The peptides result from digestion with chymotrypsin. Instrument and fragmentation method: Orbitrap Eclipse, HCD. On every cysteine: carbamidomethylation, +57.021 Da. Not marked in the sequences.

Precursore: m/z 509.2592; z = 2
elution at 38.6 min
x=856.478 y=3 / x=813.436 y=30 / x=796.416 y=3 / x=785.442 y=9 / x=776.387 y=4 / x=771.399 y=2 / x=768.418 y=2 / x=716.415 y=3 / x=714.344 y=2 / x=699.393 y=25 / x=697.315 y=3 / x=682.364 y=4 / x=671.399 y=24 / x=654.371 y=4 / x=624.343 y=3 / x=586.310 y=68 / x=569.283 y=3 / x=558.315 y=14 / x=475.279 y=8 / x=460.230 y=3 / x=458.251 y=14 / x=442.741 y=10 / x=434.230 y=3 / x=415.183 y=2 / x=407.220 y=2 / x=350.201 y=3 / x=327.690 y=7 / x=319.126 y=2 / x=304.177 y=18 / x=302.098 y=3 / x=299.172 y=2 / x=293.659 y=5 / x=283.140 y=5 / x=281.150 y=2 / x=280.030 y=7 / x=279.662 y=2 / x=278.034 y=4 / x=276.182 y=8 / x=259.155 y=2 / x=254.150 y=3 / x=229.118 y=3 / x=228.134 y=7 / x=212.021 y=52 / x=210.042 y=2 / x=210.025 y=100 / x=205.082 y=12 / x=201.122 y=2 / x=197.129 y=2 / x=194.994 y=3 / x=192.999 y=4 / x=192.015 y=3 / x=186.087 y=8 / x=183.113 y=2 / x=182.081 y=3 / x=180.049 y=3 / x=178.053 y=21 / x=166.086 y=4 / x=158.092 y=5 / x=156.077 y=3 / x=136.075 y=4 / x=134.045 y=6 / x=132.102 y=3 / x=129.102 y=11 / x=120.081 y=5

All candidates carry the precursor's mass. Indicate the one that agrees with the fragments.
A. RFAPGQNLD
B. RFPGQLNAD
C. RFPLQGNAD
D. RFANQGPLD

The answer is B. Matched b and y ions stand at 5 for A, 13 for B, 10 for C and 5 for D.

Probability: 99%
Identified fragments: 586.310 -> b5, 813.436 -> b7, 699.393 -> b6, 671.399 -> a6, 304.177 -> b2, 458.251 -> b4, 558.315 -> a5, 205.082 -> y2, 442.741 -> b8^2+, 785.442 -> a7, 276.182 -> a2, 134.045 -> y1, 120.081 -> imm. F, 283.140 -> PGQ internal, 293.659 -> b5^2+, 682.364 -> b6-17, 697.315 -> y7-17, 569.283 -> b5-17, 302.098 -> y3-17, 350.201 -> b6^2+, 434.230 -> b8-17^2+, 796.416 -> b7-17, 714.344 -> y7, 407.220 -> b7^2+, 415.183 -> y4-17, 299.172 -> GQL internal, 319.126 -> y3